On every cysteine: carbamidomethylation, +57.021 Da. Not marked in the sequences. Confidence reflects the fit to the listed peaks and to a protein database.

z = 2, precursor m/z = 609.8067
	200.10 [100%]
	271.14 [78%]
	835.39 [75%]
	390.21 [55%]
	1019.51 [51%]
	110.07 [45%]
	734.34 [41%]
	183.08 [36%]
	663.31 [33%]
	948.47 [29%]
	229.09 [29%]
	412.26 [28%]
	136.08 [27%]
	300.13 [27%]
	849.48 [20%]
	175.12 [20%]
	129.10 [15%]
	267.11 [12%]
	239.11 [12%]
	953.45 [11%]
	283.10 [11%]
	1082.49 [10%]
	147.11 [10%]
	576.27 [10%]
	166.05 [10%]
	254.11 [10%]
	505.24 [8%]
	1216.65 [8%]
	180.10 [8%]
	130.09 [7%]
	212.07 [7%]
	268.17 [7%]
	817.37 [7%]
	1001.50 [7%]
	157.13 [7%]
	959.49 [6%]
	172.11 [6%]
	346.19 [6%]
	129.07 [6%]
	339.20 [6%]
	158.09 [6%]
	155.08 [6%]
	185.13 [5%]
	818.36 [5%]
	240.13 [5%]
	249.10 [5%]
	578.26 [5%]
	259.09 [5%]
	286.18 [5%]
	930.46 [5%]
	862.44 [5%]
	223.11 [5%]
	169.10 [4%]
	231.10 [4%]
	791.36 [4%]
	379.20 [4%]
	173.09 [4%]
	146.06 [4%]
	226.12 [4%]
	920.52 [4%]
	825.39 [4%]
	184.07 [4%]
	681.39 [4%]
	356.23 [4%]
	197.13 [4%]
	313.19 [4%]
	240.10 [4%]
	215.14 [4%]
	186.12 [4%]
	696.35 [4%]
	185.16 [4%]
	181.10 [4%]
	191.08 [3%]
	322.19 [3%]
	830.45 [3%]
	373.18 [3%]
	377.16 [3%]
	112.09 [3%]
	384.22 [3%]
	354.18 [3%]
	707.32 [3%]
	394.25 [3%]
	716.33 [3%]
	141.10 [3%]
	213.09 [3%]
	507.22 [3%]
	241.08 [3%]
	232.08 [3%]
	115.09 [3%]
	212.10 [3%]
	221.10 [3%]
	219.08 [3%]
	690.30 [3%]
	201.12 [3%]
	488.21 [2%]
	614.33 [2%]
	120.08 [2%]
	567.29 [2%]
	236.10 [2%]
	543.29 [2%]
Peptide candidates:
#1 AQALTASADTGGR, probability 0.99
Molecular formula: C48H83N17O20 | Intensity explained: 57% | Cleavages seen: 9 of 12
Peak labels:
112.09	imm(R-NH3)
155.08	TA-H2O internal
157.13	AL-CO internal
158.09	y(1)-NH3
172.11	a(2)
173.09	TA internal
175.12	y(1)
183.08	b(2)-NH3
185.13	AL internal
197.13	LT-H2O internal
200.10	b(2)
215.14	LT internal
254.11	b(3)-NH3
268.17	ALT-H2O internal
271.14	b(3)
286.18	ALT internal
313.19	QAL internal
356.23	a(4)
373.18	y(4)-NH3
384.22	b(4)
390.21	y(4)
488.21	y(5)-NH3
505.24	y(5)
576.27	y(6)
663.31	y(7)
716.33	y(8)-H2O
734.34	y(8)
817.37	y(9)-H2O
818.36	y(9)-NH3
835.39	y(9)
948.47	y(10)
1001.50	y(11)-H2O
1019.51	y(11)

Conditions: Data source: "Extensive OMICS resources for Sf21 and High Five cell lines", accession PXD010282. Species in the dataset: Spodoptera frugiperda and Trichoplusia ni. Recorded for this sample: strain: Sf21; material: cells; extract: tryptic peptides, high pH reversed-phase prefractionated; method: MaxQuant Andromeda peak list, HCD FTMS. The peptides result from digestion with trypsin. The software merged each recognised isotope cluster into one peak at charge 1.